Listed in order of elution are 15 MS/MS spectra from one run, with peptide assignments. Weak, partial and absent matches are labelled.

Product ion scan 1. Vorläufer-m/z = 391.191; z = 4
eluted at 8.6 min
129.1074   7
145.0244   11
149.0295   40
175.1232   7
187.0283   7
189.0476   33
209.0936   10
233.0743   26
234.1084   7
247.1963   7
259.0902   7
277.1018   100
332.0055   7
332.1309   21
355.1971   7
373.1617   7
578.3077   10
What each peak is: none made
Peptide call: no peptide assigned

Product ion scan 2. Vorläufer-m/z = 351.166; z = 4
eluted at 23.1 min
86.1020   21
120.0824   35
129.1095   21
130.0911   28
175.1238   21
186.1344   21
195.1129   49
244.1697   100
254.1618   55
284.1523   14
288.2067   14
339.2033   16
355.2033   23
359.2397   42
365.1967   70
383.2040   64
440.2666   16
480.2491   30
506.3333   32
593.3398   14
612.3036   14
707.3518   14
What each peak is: none made
Peptide call: no peptide assigned

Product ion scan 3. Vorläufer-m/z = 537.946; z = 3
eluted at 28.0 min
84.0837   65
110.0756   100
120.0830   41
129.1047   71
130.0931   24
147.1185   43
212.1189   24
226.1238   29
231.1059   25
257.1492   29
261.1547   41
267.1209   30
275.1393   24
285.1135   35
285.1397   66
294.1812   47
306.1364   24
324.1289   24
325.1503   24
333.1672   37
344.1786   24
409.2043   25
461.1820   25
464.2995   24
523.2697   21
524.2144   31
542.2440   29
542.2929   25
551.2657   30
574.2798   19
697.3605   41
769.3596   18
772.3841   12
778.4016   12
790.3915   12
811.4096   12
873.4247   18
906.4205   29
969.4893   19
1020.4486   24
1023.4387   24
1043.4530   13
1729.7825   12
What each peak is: none made
Peptide call: no peptide assigned

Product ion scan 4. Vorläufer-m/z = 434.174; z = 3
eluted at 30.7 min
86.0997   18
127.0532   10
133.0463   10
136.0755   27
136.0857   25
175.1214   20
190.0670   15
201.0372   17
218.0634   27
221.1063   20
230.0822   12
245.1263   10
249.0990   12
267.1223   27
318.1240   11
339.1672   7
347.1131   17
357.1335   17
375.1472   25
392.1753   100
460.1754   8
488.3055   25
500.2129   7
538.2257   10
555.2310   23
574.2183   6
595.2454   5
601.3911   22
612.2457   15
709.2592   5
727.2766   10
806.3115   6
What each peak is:
mz,ion
175.1214,y1 +R
392.1753,y3 +GC[Carbamidomethyl]
555.2310,y4 +Y
612.2457,y5 +G
727.2766,y6 +D
218.0634,b2 +GC[Carbamidomethyl]
460.1754,b4 +EL
574.2183,b5 +N
318.1240,y2-NH3
375.1472,y3-NH3
709.2592,y6-H2O
190.0670,a2
136.0755,Y immonium
Peptide call: GC[Carbamidomethyl]ELNDGYGC[Carbamidomethyl]R 99%
Mods: carbamidomethylation on C2 and carbamidomethylation on C10; Protein: Beta-lactamase HcpA (hcpA, Q9ZMM1); Position in protein: 91-101; Order not fixed by the main ion series: G1-C2, E3-L4, G9-C10

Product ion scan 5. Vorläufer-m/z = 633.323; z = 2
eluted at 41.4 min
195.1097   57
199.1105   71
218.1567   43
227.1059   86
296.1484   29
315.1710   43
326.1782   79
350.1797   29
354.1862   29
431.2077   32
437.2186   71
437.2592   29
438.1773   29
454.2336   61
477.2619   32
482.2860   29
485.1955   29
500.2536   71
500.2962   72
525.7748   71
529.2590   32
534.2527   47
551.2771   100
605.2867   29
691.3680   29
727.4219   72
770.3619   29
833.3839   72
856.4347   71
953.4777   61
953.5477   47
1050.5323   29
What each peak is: none made
Peptide call: none found

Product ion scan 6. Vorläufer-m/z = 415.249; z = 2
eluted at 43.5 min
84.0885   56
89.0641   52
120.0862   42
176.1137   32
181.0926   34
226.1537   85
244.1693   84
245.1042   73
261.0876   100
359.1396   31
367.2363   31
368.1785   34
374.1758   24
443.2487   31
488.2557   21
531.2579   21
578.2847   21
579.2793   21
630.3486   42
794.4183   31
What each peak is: none made
Peptide call: no confident match

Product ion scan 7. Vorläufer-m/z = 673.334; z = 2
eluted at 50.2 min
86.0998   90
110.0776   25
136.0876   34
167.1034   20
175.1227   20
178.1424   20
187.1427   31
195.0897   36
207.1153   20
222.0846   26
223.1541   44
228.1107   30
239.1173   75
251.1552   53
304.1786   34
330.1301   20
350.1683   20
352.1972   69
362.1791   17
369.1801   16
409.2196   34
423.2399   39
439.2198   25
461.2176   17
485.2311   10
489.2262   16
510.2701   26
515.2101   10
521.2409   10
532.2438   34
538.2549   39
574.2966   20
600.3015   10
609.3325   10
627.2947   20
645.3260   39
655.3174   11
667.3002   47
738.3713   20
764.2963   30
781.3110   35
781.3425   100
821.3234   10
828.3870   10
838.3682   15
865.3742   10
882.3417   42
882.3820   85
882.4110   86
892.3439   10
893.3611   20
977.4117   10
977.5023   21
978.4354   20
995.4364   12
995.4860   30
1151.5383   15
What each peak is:
mz,ion
538.2549,y4
667.3002,y5 +E
781.3425,y6 +N
251.1552,b2 +IH
521.2409,y4-NH3
223.1541,a2
Peptide call: IHSLNNEFSER 50%

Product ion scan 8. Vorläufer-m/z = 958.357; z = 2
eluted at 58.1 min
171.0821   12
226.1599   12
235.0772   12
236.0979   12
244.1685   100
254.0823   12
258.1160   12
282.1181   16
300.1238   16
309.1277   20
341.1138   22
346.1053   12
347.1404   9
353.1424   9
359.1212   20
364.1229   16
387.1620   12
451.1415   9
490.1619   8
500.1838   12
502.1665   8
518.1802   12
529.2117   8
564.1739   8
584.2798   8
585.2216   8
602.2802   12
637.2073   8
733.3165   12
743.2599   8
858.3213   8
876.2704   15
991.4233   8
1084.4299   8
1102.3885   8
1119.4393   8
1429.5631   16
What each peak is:
mz,ion
244.1685,y2 +PK
602.2802,y5 +QDD
733.3165,y6 +M
991.4233,y8 +EE
235.0772,b2 +M[Oxidation]S
364.1229,b3 +E
451.1415,b4 +S
584.2798,y5-H2O
300.1238,b3-CH4SO
346.1053,b3-H2O
1119.4393,b10-CH4SO
347.1404,int QSM
359.1212,int QDD
490.1619,int MQDD
Peptide call: M[Oxidation]SESQSMQEEMQDDPK 90%
Mods: oxidation on M1; Order not fixed by the main ion series: M1-S2, Q5-Q8, Q12-D14, P15-K16

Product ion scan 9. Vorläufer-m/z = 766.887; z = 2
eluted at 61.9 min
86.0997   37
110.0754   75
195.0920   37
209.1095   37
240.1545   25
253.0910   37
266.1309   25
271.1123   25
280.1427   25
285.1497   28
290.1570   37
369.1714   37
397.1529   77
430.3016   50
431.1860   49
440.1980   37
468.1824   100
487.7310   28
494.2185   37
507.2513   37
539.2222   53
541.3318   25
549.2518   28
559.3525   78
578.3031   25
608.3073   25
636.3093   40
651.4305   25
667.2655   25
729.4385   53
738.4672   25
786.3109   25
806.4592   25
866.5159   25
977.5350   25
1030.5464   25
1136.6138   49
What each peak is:
mz,ion
430.3016,y4
559.3525,y5 +E
729.4385,y7 +GI
866.5159,y8 +H
397.1529,b4
468.1824,b5 +A
539.2222,b6 +A
431.1860,b9 2+ +QHG
487.7310,b10 2+ +I
541.3318,y5-H2O
977.5350,y9-NH3
280.1427,int HAA
86.0997,L/I immonium
Peptide call: GSDHAAQHGIELGLK 99%
Mods: none; Order not fixed by the main ion series: G1-H4, L12-K15

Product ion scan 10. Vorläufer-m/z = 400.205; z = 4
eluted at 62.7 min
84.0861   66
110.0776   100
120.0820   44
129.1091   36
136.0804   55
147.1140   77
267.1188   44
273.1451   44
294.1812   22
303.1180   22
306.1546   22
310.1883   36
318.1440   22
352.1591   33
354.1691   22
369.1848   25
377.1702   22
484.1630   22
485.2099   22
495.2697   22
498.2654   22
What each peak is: none made
Peptide call: no peptide assigned

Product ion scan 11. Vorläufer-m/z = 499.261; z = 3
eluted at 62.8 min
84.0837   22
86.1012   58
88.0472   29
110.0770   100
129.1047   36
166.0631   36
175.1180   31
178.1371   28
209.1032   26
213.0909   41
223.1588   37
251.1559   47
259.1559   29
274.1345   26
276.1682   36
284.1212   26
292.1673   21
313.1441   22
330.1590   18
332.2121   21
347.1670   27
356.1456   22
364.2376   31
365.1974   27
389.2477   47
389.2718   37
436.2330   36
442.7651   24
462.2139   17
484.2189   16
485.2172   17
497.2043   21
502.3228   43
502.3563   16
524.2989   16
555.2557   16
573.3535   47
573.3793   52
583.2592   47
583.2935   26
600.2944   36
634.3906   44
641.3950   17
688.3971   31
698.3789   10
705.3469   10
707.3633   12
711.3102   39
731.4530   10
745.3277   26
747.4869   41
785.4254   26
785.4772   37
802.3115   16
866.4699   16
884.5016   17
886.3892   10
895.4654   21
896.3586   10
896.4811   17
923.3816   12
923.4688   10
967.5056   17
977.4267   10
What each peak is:
mz,ion
175.1180,y1 +R
276.1682,y2 +T
389.2477,y3 +I
573.3793,y5 +AI
688.3971,y6 +D
365.1974,b3 +NIH
436.2330,b4 +A
583.2592,b5 +M[Oxidation]
711.3102,b6 +Q
462.2139,b8 2+ +PD
896.4811,y8-NH3
347.1670,b6-H2O 2+
977.4267,b9-NH3
Peptide call: NIHAM[Oxidation]QPDAIITR 90%; NIHSMQPDAIITR 10%
Mods: oxidation on M5; Protein: Aspartate carbamoyltransferase catalytic subunit (pyrB, O25716); Position in protein: 97-109; Order not fixed by the main ion series: N1-H3, A9-I10

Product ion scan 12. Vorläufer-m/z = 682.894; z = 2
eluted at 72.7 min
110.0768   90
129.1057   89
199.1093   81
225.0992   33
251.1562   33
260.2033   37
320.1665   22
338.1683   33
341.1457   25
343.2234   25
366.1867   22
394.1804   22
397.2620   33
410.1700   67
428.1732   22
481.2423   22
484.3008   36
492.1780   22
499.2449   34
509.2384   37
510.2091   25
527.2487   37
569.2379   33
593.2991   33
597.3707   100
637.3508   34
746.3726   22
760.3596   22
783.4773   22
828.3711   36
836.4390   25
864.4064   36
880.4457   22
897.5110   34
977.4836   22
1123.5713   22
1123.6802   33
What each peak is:
mz,ion
397.2620,y3 +HLK
597.3707,y5 +IS
783.4773,y7 +SV
897.5110,y8 +N
Peptide call: KIPENSVISHLK 90%
Mods: none; Order not fixed by the main ion series: K1-E4, S6-V7, I8-S9, H10-K12

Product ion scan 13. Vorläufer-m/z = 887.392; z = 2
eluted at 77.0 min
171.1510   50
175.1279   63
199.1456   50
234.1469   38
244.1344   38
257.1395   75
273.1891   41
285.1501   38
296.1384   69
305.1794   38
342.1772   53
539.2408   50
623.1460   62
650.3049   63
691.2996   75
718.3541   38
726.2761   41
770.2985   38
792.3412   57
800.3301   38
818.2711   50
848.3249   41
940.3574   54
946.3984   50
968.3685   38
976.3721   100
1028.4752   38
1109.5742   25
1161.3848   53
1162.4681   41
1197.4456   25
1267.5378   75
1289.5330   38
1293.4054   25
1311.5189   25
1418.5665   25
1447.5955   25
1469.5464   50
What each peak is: none made
Peptide call: no reliable match

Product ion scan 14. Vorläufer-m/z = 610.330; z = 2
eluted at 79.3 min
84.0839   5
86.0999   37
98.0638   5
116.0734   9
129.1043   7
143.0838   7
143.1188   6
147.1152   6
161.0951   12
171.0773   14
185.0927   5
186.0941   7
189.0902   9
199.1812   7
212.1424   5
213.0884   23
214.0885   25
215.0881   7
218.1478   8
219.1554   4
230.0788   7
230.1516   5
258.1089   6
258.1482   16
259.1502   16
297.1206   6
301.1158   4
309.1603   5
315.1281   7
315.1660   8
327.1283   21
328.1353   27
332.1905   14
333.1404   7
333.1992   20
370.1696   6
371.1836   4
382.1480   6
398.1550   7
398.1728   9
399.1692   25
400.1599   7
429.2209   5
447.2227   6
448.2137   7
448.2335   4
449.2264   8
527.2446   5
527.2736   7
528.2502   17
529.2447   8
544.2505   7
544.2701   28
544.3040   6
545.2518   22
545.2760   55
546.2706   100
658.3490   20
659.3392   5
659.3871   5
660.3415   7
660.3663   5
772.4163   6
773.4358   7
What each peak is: none made
Peptide call: no peptide assigned

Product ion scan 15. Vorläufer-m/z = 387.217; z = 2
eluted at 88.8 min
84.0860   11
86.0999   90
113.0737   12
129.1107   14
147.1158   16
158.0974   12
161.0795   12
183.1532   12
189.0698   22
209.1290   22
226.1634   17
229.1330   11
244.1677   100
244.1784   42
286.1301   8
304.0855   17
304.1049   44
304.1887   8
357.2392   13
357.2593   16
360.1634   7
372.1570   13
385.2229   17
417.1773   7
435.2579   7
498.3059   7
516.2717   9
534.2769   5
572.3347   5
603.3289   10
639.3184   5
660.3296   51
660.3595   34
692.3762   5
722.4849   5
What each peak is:
mz,ion
244.1677,y2 +PK
603.3289,y5 +MDL
660.3296,y6 +G
417.1773,b4
Peptide call: IGMDLPK 75%

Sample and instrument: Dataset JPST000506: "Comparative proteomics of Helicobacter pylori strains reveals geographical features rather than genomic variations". Experimental condition: organism: Helicobacter pylori. The sample was digested using trypsin.